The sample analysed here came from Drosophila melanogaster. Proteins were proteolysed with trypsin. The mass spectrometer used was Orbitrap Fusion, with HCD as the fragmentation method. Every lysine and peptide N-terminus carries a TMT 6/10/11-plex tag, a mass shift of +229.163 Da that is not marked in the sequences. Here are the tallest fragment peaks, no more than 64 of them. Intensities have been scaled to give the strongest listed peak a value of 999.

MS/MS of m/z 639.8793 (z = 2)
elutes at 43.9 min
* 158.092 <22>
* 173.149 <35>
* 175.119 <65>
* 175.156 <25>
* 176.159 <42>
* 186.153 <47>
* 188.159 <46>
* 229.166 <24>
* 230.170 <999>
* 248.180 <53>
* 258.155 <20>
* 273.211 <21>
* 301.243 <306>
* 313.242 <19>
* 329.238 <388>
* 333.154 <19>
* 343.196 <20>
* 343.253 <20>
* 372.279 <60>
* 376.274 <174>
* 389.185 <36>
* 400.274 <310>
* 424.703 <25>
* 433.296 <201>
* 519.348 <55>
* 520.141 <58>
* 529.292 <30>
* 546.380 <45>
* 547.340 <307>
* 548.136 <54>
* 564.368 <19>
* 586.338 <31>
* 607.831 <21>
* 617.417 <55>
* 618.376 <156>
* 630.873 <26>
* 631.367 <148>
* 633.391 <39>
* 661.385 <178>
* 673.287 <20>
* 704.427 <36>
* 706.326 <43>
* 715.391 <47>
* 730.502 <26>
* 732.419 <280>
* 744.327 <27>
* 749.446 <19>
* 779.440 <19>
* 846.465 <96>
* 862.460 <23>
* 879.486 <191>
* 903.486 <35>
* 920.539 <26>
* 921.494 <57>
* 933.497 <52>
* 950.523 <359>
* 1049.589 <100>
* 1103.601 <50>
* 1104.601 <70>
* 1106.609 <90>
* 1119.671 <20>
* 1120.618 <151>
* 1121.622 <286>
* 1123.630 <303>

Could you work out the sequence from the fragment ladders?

The 2+ precursor at m/z 639.8793 corresponds to a neutral mass of 1277.744 Da.

y series, reading in from the C-terminus, initial value water plus a proton (19.018):
y1 376.274: +357.256 = K(+229.16)
y2 433.296: +57.022 = G
y4 618.376: +185.080 = a gap that could be A + N, or G + Q
y6 879.486: +261.110 = a gap that could be F + N
y7 950.523: +71.037 = A
Final y -> MH+: 328.23 = V with the terminal +229.16

The b series goes from the N-terminus, and its starting value is a proton (1.007):
b1 329.238: +328.231 = V with the terminal +229.16
b2 400.274: +71.036 = A
b3 547.340: +147.066 = F
b4 661.385: +114.045 = N
b5 732.419: +71.034 = A
b6 846.465: +114.046 = N
b7 903.486: +57.021 = G
What remains between the final b ion and the whole peptide (MH+, less water)? 357.25 = K(+229.16)

We match the spectrum to VAFNANGK, calculated mass 1277.750 Da.

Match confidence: almost certain, 99%
What each peak is:
| m/z | ion |
|---|---|
| 230.170 | cleaved tag |
| 301.243 | a1 |
| 329.238 | b1 |
| 333.154 | int AFN |
| 372.279 | a2 |
| 376.274 | y1 |
| 400.274 | b2 |
| 433.296 | y2 |
| 519.348 | a3 |
| 547.340 | b3 |
| 618.376 | y4 |
| 630.873 | p-H2O++ |
| 631.367 | p-NH3++ |
| 633.391 | a4 |
| 661.385 | b4 |
| 704.427 | a5 |
| 715.391 | b5-NH3 |
| 732.419 | b5 |
| 846.465 | b6 |
| 862.460 | y6-NH3 |
| 879.486 | y6 |
| 903.486 | b7 |
| 933.497 | y7-NH3 |
| 950.523 | y7 |